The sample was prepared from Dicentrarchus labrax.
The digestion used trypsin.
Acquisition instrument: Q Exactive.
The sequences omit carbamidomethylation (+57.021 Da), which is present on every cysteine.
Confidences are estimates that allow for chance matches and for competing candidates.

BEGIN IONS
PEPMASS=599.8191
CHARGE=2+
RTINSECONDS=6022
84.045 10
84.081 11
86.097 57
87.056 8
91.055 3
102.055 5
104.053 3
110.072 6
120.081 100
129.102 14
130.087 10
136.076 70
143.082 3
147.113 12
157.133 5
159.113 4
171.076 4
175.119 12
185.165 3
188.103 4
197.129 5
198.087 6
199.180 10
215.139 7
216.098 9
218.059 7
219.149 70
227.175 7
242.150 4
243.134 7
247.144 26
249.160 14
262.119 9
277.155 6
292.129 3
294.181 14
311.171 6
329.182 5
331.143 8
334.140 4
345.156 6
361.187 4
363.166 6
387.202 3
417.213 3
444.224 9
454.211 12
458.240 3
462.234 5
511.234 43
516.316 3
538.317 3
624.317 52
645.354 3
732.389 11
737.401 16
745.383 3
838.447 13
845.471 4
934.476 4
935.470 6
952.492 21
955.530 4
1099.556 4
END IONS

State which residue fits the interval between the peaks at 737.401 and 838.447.
Delta = 101.046; match: threonine (T) (residue mass 101.048).

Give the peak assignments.
147.113  y1 +K
294.181  y2 +F
454.211  y3 +C
511.234  y4 +G
624.317  y5 +I
737.401  y6 +I
838.447  y7 +T
952.492  y8 +N
1099.556  y9 +F
247.144  b2 +VF
361.187  b3 +N
462.234  b4 +T
129.102  y1-H2O
130.087  y1-NH3
277.155  y2-NH3
934.476  y8-H2O
935.470  y8-NH3
444.224  b4-H2O
219.149  a2
188.103  internal-NT-CO
197.129  internal-TI-H2O
198.087  internal-NT-H2O
199.180  internal-II-CO
215.139  internal-TI
216.098  internal-NT
218.059  internal-GC
227.175  internal-II
262.119  internal-FN
311.171  internal-NTI-H2O
329.182  internal-NTI
331.143  internal-IGC
345.156  internal-FNT-H2O
363.166  internal-FNT
84.081  imm(K-NH3)
86.097  imm(L/I)
87.056  imm(N)
120.081  imm(F)

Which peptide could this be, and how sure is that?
{"VFNTIIGCFK": "very high, 99%"}

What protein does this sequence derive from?
histidine--tRNA ligase (hars, A0A8C4DQP7), residues 105 to 114.

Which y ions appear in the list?
y1, y2, y3, y4, y5, y6, y7, y8 and y9.

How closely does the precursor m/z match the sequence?
That is an error of +1.7 ppm, since the calculated m/z is 599.8181.